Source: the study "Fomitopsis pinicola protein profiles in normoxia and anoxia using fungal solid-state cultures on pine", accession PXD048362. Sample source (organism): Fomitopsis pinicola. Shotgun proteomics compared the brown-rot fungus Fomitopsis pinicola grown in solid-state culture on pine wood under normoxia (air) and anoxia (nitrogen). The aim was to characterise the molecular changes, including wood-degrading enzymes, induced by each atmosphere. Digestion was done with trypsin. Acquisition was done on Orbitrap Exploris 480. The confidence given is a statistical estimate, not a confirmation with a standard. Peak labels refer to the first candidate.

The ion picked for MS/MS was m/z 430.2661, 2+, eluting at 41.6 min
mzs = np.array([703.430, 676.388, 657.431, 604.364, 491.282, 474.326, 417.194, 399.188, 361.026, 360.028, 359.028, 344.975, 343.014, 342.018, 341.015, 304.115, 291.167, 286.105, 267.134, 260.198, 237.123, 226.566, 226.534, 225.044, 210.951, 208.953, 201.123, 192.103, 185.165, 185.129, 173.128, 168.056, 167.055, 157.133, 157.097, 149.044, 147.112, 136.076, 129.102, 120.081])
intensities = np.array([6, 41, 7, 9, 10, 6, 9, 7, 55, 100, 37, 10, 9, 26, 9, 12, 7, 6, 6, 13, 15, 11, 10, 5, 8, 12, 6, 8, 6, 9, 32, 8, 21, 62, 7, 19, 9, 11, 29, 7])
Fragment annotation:
  129.10 a2
  491.28 y5
  147.11 y1
  604.36 y6
  157.10 b2
  291.17 y3
  703.43 y7
Suggested sequence: GVVLSLSGK
Estimated probability: 90%
PTMs: none; Elemental formula: C38H70N10O12; Theoretical neutral mass: 858.5175 Da; Precursor error: +0.2 ppm; Matched intensity: 11%; Bonds covered: 5 of 8; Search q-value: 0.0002; Source protein: Uncharacterized protein (FOMPIDRAFT_66542, S8DST3); Protein positions: 287-295; Observed mass: 858.518 Da